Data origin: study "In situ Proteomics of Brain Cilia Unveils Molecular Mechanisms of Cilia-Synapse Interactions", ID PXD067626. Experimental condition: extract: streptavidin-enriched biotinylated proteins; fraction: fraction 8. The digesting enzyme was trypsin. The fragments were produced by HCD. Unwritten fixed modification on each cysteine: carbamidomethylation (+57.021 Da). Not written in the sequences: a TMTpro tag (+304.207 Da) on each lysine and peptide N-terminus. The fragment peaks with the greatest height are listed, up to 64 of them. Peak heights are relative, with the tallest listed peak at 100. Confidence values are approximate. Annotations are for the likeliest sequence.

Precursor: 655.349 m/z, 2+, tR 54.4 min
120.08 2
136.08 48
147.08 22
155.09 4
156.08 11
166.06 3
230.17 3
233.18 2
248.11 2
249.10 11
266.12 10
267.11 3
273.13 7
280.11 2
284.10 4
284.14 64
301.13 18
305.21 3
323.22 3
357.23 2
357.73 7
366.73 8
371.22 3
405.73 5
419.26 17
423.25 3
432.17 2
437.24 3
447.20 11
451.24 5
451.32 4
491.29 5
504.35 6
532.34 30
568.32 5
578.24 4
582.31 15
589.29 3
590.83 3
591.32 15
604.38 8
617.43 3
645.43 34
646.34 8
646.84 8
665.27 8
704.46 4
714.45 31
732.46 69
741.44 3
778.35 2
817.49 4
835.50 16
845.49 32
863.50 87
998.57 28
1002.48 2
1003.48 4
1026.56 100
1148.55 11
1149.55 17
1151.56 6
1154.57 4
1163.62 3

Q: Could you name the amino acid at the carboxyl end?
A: Q = glutamine.

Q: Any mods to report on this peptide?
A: No, there is none to report.

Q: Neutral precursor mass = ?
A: 1308.683 Da, obtained as 2 × (m/z − 1.00728).

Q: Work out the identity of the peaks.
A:
mz,ion
1026.56,b6
863.50,b5
732.46,b4
284.14,y2
136.08,immonium Y
645.43,b3
845.49,b5-H2O
714.45,b4-H2O
532.34,b2
998.57,a6
147.08,y1
301.13,YH internal
419.26,b1
835.50,a5
582.31,b7²⁺
447.20,y3
266.12,y2-H2O
646.84,p-NH3²⁺
665.27,y5
646.34,p-H2O²⁺
273.13,YH-CO internal
504.35,a2
578.24,y4
704.46,a4
617.43,a3
305.21,intact tag
267.11,y2-NH3
1163.62,b7
432.17,MYH internal
778.35,y6

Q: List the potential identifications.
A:
* NLLSMYHQ (99%)